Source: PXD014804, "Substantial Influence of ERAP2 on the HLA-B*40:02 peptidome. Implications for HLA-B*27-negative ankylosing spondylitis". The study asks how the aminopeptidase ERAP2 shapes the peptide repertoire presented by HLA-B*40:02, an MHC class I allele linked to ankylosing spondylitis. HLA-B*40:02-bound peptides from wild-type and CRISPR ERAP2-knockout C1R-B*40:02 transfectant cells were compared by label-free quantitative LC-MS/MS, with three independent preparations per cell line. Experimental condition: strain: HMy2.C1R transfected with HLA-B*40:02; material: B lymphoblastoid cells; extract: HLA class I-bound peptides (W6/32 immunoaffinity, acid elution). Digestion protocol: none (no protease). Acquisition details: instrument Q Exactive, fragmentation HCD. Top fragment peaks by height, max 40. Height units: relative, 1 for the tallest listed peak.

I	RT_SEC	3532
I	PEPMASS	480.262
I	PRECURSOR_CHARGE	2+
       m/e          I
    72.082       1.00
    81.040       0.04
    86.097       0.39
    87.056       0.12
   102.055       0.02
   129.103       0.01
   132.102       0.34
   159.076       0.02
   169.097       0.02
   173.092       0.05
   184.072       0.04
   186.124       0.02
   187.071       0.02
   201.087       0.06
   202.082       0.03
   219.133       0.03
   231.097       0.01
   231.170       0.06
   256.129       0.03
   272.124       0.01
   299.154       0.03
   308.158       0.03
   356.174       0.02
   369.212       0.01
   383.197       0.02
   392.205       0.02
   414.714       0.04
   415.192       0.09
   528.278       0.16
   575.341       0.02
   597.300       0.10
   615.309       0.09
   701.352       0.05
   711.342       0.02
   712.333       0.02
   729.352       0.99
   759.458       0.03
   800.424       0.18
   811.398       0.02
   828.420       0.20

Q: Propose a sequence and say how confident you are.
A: REELSNVL
Confidence in the match: secure

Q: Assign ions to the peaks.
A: {"immonium V": 72.08, "immonium L/I": 86.10, "immonium N": 87.06, "immonium E": 102.06, "y1": 132.10, "SN-18 internal": 184.07, "SN internal": 202.08, "y2": 231.17, "b4-17^2": 256.13, "b5-18^2": 299.15, "b5^2": 308.16, "b6-18^2": 356.17, "b7^2": 414.71, "b3": 415.19, "b4": 528.28, "b5-18": 597.30, "b5": 615.31, "a6": 701.35, "b6-18": 711.34, "b6": 729.35, "a7": 800.42, "b7-17": 811.40, "b7": 828.42}

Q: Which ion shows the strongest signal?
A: m/z 72.082 is assigned as immonium V, that is, the immonium ion of valine.

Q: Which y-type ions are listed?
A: y1 and y2.